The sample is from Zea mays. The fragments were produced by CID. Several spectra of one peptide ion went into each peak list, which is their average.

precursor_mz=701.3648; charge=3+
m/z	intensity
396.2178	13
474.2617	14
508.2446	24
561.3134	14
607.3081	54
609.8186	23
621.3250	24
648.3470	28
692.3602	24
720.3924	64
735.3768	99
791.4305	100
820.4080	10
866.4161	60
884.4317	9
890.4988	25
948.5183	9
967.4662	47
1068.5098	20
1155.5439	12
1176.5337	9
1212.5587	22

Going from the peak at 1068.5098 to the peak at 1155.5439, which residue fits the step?
The match is serine (S): gap 87.0341, residue mass 87.0320.

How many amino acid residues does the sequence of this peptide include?
It contains 22 residues.

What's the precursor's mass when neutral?
A neutral mass of 2101.073 Da follows from (m/z − 1.00728) × 3.

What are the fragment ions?
| m/z | ion |
|---|---|
| 561.3134 | y5+ |
| 648.3470 | y6+ +S |
| 735.3768 | y7+ +S |
| 866.4161 | y8+ +M |
| 967.4662 | y9+ +T |
| 1068.5098 | y10+ +T |
| 1155.5439 | y11+ +S |
| 1212.5587 | y12+ +G |
| 607.3081 | b7+ |
| 720.3924 | b8+ +I |
| 791.4305 | b9+ +A |
| 890.4988 | b10+ +V |
| 508.2446 | int(PGNPAA) |

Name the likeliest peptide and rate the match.
VPGNPAAIAVGSTTMSSTEALK (99%)